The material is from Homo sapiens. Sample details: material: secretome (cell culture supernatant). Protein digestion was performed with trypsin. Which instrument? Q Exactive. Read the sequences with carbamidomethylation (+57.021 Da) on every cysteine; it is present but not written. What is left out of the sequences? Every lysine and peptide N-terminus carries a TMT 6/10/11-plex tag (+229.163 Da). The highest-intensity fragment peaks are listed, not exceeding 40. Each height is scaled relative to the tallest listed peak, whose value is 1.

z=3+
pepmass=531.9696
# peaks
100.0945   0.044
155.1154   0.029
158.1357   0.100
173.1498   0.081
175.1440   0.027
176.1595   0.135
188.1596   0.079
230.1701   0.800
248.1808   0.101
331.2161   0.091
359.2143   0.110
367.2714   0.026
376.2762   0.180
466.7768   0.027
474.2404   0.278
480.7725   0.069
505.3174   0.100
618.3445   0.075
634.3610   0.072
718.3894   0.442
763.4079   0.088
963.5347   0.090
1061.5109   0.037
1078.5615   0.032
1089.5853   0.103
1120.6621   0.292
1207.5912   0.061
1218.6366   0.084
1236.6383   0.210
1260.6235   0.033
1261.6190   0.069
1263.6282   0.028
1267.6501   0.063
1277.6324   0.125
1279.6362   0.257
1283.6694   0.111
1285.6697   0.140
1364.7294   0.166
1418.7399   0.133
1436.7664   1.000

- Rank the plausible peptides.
  EDKEEEK (0.99)

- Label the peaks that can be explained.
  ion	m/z
tag ion	230.1701
y5	1120.6621
b2	474.2404
y1	376.2762
b1	359.2143
b5	1089.5853
y2	505.3174
a1	331.2161
y4	763.4079
b6	1218.6366
y6++	618.3445
y3	634.3610
b4++	480.7725

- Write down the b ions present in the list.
  b1, b2, b4, b5 and b6.

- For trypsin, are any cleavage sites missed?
  1 left uncut: after K3.